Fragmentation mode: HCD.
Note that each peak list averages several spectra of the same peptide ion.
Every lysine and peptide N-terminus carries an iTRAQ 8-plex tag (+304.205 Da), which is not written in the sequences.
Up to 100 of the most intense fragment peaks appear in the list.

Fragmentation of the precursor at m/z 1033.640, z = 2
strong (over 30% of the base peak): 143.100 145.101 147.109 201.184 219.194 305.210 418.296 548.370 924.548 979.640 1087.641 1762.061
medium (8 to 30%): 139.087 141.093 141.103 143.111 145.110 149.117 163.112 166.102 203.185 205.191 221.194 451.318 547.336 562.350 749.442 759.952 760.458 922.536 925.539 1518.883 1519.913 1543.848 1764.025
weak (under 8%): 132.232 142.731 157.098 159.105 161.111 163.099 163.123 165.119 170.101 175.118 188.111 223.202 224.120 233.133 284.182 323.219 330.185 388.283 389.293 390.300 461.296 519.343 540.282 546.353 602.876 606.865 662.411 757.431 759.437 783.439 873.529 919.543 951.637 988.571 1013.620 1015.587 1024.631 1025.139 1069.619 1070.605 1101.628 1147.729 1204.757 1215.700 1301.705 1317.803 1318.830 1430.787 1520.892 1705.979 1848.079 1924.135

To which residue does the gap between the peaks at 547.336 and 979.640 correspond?
The spacing of 432.304 matches lysine (K) with an iTRAQ 8-plex tag, whose residue mass is 432.300.

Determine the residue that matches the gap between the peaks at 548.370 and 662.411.
The difference is 114.041, which corresponds to asparagine (N), residue mass 114.043.

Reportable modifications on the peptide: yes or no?
The answer is no.

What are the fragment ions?
548.370 → y2
418.296 → b1
979.640 → b3
305.210 → cleaved tag
1087.641 → y8
451.318 → y1
547.336 → b2
749.442 → y4
1519.913 → y9
1518.883 → b9
760.458 → y9(2+)
759.952 → b9(2+)
1520.892 → y9 M+1
951.637 → a3
519.343 → a2
390.300 → a1
1204.757 → b6
919.543 → y6
662.411 → y3
1147.729 → b5
1317.803 → b7
1069.619 → y8-H2O
1025.139 → p-NH3(2+)
1070.605 → y8-NH3
602.876 → b6(2+)
1024.631 → p-H2O(2+)
540.282 → int(PAGISN)

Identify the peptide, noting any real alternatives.
IEKPAGISNPK (confidence 0.99)

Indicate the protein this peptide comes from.
Serine/threonine kinase YeaG (yeaG, P0ACY3), residues 540 to 550.

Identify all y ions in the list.
y1, y2, y3, y4, y6, y8 and y9.

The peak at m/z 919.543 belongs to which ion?
That's y6 at m/z 919.543, in other words the last 6 residues (GISNPK), charge 1+.

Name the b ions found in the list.
b1, b2, b3, b5, b6, b7 and b9.